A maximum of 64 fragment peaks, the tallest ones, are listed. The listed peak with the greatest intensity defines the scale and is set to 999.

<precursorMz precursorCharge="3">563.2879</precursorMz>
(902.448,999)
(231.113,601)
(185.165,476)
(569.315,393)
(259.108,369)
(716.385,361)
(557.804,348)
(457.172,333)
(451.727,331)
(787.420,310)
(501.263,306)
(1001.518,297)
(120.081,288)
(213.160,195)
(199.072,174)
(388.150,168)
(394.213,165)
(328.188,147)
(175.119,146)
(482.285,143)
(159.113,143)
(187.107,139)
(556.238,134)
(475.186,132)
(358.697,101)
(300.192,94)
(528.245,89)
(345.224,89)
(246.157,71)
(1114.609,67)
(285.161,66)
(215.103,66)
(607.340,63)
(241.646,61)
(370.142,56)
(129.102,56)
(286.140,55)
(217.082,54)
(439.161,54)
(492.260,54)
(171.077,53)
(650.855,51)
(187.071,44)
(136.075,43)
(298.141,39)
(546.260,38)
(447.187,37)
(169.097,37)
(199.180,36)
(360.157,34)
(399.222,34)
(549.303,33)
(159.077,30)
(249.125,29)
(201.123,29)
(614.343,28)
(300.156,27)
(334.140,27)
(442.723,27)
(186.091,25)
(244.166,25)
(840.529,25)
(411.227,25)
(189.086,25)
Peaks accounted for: y1 +R 175.119; y2 +A 246.157; y3 +V 345.224; y4 +H 482.285; y4^2 241.646; y5 +S 569.315; y5^2 285.161; y6 +F 716.385; y6^2 358.697; y7 +A 787.420; y7^2 394.213; y8 +D 902.448; y8^2 451.727; y9 +V 1001.518; y9^2 501.263; y10 +L 1114.609; y10^2 557.804; y11^2 +V 607.340; y12^2 +S 650.855; b2 +(pyro)-EF 259.108; b3 +E 388.150; b4 +S 475.186; y8-H2O^2 442.723; y9-H2O^2 492.260; b3-H2O 370.142; b4-H2O 457.172; b5-H2O 556.238; a2 231.113; a3 360.157; a4 447.187; internal DA-CO 159.077; internal SV-CO 159.113; internal SV-H2O 169.097; internal VL-CO 185.165; internal DA 187.071; internal SV 187.107; internal ES-CO 189.086; internal ES-H2O 199.072; internal VL 213.160; internal VD 215.103; internal ES 217.082; internal VDA 286.140; internal SVL 300.192; internal LVD 328.188; internal DAF 334.140; internal LVDA 399.222; imm. F 120.081
ID: (pyro)-EFESVLVDAFSHVAR
Estimated confidence: more likely than not, 75%
Precursor neutral mass: 1686.842 Da

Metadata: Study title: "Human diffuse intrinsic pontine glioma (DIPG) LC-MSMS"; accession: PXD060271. Organism of origin: Homo sapiens. Conditions of this sample: material: cells; extract: anti-Flag immunoprecipitation. Proteolysis was carried out with trypsin. Fragmentation was carried out by HCD, with Q Exactive HF as the instrument.